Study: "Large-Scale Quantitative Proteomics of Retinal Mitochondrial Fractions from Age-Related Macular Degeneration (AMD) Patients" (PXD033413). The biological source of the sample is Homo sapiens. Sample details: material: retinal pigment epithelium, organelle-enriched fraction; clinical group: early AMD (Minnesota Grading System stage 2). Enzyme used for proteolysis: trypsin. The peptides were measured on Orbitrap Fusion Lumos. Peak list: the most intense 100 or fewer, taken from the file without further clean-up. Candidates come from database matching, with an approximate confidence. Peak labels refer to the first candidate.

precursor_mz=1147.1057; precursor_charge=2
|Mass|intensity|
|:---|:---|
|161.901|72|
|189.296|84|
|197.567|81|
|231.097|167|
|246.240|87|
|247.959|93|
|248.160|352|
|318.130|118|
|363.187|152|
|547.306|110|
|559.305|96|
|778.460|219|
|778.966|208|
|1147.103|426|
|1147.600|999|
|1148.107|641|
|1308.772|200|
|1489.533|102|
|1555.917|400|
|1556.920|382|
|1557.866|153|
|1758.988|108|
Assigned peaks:
231.097 → b2
248.160 → y2
318.130 → b3
363.187 → y3
547.306 → y5
778.460 → y14++
778.966 → y14++ iso1
1147.103 → precursor++
1147.600 → precursor++ iso1
1148.107 → precursor++ iso2
1555.917 → y14
1556.920 → y14 iso1
First choice: TESFASDPILYRPVAVALDTK
Confidence in the match: 0.90
Modifications: none | Theoretical neutral mass: 2292.2002 Da | Precursor error: -1.4 ppm | Cleavages seen: 6 of 20 | Protein's organism: Homo sapiens | Measured neutral mass: 2292.197 Da | Order taken from the database: T1-E2, F4-D7, P8-V16, A17-L18, T20-K21